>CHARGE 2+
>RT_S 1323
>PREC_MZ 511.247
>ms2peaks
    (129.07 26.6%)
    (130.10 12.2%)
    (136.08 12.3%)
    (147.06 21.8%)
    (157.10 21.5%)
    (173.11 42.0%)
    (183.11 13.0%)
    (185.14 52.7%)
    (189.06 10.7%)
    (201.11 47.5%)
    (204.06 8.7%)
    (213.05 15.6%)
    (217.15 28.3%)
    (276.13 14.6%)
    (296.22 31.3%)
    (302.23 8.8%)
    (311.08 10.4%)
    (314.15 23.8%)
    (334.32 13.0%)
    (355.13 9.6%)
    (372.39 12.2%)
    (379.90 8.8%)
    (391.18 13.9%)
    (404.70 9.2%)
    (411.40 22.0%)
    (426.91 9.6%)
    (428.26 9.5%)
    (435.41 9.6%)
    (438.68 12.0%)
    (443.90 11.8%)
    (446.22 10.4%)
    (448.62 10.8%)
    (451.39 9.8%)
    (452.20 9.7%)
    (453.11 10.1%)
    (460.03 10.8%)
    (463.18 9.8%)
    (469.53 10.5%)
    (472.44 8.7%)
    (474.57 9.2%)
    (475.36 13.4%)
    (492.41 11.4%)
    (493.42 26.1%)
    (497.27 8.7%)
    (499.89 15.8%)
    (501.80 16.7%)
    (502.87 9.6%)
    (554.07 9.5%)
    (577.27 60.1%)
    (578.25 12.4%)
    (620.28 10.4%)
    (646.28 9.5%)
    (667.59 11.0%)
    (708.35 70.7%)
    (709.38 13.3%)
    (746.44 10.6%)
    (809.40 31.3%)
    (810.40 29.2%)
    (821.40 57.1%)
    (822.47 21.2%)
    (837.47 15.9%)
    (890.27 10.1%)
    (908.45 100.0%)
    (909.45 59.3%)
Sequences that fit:
1. ISLMGEDEK [99%]
Molecular formula: C42H72N10O17S
Calculated mass: 1020.4798 Da
Matched intensity: 52%
Backbone bonds with an ion: 7 of 8
From protein: Amino acid adenylation domain protein (Ccel_0980, B8I982)
Residues the ladder does not order: G5-E6
Ions assigned: y1+ 147.06 | y2+ 276.13 | y3+ 391.18 | y5+ 577.27 | y6+ 708.35 | y7+ 821.40 | y7++ 411.40 | y8+ 908.45 | b2+ 201.11 | b3+ 314.15 | b7+ 746.44 | y1-H2O+ 129.07 | b2-H2O+ 183.11 | b3-H2O+ 296.22 | a2+ 173.11 | y5+ M+1 578.25 | y6+ M+1 709.38 | y7+ M+1 822.47 | y8+ M+1 909.45

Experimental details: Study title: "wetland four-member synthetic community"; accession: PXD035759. A four-species synthetic wetland community (cellulolytic fermenter, sulfate reducer, hydrogenotrophic and acetoclastic methanogens) was grown on cellulose for 7 days, with or without daily sulfate addition, to study cross-feeding and the response to sulfate intrusion. Digestion enzyme: trypsin. The fragmentation method was HCD, and the measurements were made on LTQ Orbitrap Elite. MS2 resolution: low (0.5 m/z tolerance).